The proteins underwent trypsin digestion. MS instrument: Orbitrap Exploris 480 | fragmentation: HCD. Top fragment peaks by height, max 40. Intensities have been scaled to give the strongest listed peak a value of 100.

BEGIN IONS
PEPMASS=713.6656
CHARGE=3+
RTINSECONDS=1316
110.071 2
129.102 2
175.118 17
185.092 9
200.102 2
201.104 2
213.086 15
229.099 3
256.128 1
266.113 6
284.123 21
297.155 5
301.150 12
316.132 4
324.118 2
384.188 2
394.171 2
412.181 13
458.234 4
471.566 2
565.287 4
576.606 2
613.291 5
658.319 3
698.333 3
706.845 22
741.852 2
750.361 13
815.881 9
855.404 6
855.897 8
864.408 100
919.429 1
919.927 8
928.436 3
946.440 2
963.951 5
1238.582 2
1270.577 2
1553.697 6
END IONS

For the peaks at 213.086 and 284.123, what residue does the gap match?
The gap amounts to 71.037; the matching residue is alanine (A) at residue mass 71.037.

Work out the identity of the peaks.
  175.118 y1 +R
  458.234 y4 +PAD
  565.287 y11^2
  658.319 y13^2 +GE
  706.845 y14^2 +P
  750.361 y15^2 +S
  815.881 y16^2 +M
  864.408 y17^2 +P
  928.436 y18^2 +Q
  963.951 y19^2 +A
  213.086 b2 +DP
  284.123 b3 +A
  412.181 b4 +Q
  698.333 y14-NH3^2
  741.852 y15-NH3^2
  855.404 y17-H2O^2
  855.897 y17-NH3^2
  919.429 y18-H2O^2
  919.927 y18-NH3^2
  266.113 b3-H2O
  394.171 b4-H2O
  185.092 a2
  256.128 a3
  384.188 a4
  200.102 internal AQ
  201.104 internal PM-CO
  229.099 internal PM
  297.155 internal PAQ
  301.150 internal ATQ
  316.132 internal PMS

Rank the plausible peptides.
DPAQPMSPGEATQSGARPADR (prob. 99%)

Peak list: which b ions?
b2, b3 and b4.

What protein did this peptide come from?
Myb-binding protein 1A (MYBBP1A, Q9BQG0), residues 5 to 25.

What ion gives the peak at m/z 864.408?
Ion: y17^2. m/z: 864.408. Corresponds to the last 17 residues (PMSPGEATQSGARPADR), charge 2+.

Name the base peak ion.
The peak at m/z 864.408 is assigned to y17^2, which represents the last 17 residues (PMSPGEATQSGARPADR), charge 2+.